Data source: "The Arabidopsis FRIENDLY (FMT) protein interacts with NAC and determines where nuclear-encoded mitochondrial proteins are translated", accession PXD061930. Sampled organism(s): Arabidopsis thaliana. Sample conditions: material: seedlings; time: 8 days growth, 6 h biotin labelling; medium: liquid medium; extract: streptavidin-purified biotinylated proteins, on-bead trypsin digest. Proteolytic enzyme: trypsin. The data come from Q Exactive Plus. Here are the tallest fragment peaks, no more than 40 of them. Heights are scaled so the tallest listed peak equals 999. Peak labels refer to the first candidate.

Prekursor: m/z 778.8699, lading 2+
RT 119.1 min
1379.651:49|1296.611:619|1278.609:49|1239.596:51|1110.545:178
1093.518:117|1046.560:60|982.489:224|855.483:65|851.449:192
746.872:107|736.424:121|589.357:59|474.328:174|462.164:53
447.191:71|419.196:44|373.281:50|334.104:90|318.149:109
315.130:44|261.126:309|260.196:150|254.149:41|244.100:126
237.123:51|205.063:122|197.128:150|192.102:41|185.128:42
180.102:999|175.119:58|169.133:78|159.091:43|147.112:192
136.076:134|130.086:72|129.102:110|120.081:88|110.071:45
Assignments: 147.112 is y1; 260.196 is y2; 373.281 is y3; 474.328 is y4; 589.357 is y5; 736.424 is y6; 851.449 is y7; 982.489 is y8; 1110.545 is y9; 1239.596 is y10; 1296.611 is y11; 261.126 is b2; 318.149 is b3; 447.191 is b4; 129.102 is y1-H2O; 130.086 is y1-NH3; 1093.518 is y9-NH3; 1278.609 is y11-H2O; 1379.651 is y12-CH4SO; 197.128 is b2-CH4SO; 254.149 is b3-CH4SO; 419.196 is a4; 746.872 is prec-CH4SO++; 205.063 is internal M[Oxidation]G; 315.130 is internal GEQ; 334.104 is internal M[Oxidation]GE; 462.164 is internal M[Oxidation]GEQ; 120.081 is F immonium
Top hit: IM[Oxidation]GEQMDFDTLLK (99%)
Modifications: oxidation on M2 | Calculated mass: 1555.7262 Da | Bond coverage: 11 of 12 | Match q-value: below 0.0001 | Order taken from the database: I1-M2